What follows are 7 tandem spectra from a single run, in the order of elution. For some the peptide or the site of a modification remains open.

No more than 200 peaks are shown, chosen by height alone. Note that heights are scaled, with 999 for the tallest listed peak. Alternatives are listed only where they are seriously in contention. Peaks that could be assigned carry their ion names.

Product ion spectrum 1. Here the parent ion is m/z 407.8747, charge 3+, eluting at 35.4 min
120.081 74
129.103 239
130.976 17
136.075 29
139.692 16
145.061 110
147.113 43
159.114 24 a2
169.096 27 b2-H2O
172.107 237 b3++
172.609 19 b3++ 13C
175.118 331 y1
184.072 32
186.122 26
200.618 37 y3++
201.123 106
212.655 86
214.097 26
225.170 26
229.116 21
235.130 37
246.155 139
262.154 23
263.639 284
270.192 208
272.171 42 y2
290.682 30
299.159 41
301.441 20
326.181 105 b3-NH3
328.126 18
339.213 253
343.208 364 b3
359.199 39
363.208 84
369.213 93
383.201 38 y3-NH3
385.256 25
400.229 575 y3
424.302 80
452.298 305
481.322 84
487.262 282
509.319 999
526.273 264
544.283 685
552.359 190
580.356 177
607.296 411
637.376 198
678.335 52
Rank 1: SVRQIGT(ph)QPR [0.80]

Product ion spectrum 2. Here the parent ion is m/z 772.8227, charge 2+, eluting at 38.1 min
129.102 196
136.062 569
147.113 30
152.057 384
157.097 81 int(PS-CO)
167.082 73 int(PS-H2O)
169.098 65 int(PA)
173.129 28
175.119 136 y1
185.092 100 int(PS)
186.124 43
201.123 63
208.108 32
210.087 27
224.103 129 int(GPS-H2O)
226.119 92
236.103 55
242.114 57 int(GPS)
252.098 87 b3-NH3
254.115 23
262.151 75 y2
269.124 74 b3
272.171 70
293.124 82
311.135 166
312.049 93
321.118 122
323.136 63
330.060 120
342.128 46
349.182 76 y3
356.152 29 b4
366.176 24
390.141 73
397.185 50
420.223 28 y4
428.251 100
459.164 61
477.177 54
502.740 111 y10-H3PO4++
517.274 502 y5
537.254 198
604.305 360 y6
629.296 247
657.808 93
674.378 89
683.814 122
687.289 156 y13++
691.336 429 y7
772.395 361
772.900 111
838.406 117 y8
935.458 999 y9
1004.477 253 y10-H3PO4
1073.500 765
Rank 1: NGPSSS(ph)PFSSPASSR [0.98]
PTMs: phosphorylation on S6 | Elemental formula: C60H94N19O27P | Error: +0.3 ppm

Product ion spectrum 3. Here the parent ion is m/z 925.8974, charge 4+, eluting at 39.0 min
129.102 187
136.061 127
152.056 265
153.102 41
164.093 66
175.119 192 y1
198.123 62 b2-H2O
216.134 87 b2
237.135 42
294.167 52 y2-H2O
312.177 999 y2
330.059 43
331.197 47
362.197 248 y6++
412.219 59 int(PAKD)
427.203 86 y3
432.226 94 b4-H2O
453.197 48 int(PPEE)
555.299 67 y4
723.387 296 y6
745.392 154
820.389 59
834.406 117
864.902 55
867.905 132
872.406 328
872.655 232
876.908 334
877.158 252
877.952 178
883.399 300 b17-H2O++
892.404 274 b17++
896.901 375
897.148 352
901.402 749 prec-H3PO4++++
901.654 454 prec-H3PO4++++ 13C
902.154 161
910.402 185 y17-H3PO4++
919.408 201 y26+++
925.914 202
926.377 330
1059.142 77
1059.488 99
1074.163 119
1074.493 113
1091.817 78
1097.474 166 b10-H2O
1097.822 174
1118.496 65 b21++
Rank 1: KSSFNVS(ph)DVARPEAAGSPPEEGGC(cam)TEGT(ph)PAKDHR [0.15] / KSS(ph)FNVSDVARPEAAGSPPEEGGC(cam)TEGT(ph)PAKDHR [0.15] / KSSFNVSDVARPEAAGS(ph)PPEEGGC(cam)TEGT(ph)PAKDHR [0.15] / KSS(ph)FNVSDVARPEAAGS(ph)PPEEGGC(cam)TEGTPAKDHR [0.15]
Localization is not certain.

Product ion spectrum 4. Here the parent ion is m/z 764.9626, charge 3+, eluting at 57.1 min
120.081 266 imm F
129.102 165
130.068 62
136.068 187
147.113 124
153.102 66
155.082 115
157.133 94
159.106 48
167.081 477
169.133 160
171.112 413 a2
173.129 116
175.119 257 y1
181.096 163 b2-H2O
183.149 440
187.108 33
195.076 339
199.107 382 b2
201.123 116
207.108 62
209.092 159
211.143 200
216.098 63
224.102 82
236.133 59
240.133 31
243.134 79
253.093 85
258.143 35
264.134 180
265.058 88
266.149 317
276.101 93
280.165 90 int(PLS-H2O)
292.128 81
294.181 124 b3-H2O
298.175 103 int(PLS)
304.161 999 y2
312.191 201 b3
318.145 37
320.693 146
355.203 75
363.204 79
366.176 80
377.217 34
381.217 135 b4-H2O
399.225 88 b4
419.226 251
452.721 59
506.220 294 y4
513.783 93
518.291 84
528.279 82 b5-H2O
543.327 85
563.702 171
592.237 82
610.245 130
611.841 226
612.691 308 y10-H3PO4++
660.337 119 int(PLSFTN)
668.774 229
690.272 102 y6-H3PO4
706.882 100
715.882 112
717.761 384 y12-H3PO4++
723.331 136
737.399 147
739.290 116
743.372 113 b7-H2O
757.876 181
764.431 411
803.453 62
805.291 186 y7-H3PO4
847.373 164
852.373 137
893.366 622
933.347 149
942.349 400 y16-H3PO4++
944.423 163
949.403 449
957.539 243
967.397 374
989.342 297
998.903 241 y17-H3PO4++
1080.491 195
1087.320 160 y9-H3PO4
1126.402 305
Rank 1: TPLSFTNPLHS(ph)DDS(ph)DSDER [0.99]
PTMs: phosphorylation on S11 and phosphorylation on S14 | Elemental formula: C88H135N25O43P2 | Error: +1.7 ppm | Protein match: Tyrosine-protein phosphatase non-receptor type 12 (PTPN12, Q05209) | Position in protein: 593-611

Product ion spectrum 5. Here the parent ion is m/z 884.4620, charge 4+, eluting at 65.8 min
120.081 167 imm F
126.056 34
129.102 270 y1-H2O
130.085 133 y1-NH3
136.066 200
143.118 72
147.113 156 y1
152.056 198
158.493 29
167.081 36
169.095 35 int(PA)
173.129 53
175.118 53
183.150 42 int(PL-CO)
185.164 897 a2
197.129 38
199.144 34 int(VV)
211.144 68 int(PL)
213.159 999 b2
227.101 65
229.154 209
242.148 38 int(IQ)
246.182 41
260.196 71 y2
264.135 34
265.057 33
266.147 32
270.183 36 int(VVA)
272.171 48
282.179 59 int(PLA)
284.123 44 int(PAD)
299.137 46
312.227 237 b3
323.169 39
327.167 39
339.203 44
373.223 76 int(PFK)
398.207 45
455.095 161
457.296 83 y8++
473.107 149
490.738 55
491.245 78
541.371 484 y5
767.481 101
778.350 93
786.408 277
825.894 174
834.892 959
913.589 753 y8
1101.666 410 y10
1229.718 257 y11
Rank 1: IVVAGNNEDVS(ph)FSRPADLDLIQSTPFKPLALK [0.45] / IVVAGNNEDVSFS(ph)RPADLDLIQSTPFKPLALK [0.45]
Localization is not certain.
Protein match: Mitochondrial fission factor (MFF, Q9GZY8) | Position in protein: 83-114

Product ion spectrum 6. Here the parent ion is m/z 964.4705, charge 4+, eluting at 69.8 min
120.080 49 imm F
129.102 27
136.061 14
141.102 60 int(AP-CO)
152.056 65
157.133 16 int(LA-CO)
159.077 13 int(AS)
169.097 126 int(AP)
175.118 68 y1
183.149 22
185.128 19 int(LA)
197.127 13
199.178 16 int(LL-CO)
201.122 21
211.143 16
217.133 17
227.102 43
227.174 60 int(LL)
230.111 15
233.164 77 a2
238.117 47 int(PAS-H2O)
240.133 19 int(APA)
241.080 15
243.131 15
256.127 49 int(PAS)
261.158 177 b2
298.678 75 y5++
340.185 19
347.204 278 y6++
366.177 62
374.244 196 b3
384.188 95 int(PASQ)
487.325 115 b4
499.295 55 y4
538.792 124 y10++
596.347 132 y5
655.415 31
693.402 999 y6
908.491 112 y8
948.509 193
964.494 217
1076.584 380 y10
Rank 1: IFLLIQSVLASSADADHS(ph)PSSQGSSEAPASQPPPQVR [0.30] / IFLLIQSVLASSADADHSPSSQGSS(ph)EAPASQPPPQVR [0.10] / IFLLIQS(ph)VLASSADADHSPSSQGSSEAPASQPPPQVR [0.10] / IFLLIQSVLASSADADHSPSSQGS(ph)SEAPASQPPPQVR [0.05]
Localization is not certain.

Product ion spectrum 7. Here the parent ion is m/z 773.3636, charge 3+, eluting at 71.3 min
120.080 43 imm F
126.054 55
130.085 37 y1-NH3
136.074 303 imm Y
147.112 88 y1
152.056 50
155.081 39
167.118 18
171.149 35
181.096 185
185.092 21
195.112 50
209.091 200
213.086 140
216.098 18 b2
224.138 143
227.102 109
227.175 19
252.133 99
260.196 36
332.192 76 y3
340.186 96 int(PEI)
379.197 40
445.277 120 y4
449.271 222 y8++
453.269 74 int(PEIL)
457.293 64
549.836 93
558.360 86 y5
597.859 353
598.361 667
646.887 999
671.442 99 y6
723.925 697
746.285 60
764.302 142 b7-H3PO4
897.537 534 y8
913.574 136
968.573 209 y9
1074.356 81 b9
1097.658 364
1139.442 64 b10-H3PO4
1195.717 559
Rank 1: TNTFC(cam)GT(ph)PDYIAPEILLGQK [0.60] / TNT(ph)FC(cam)GTPDYIAPEILLGQK [0.30] / T(ph)NTFC(cam)GTPDYIAPEILLGQK [0.10]
Localization is not certain.
Protein match: Protein kinase C theta type (PRKCQ, Q04759) | Position in protein: 536-555

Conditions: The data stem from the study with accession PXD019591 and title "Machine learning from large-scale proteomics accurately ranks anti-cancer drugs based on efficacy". Organism of origin: Homo sapiens. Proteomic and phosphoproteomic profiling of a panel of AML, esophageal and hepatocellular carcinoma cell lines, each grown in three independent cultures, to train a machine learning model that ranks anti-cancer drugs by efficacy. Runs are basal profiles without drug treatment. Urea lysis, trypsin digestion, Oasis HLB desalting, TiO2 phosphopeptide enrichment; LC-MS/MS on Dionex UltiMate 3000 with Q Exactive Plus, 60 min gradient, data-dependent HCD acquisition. The sample: material: cancer cell line. The proteins were cleaved with trypsin. Acquired on Q Exactive Plus.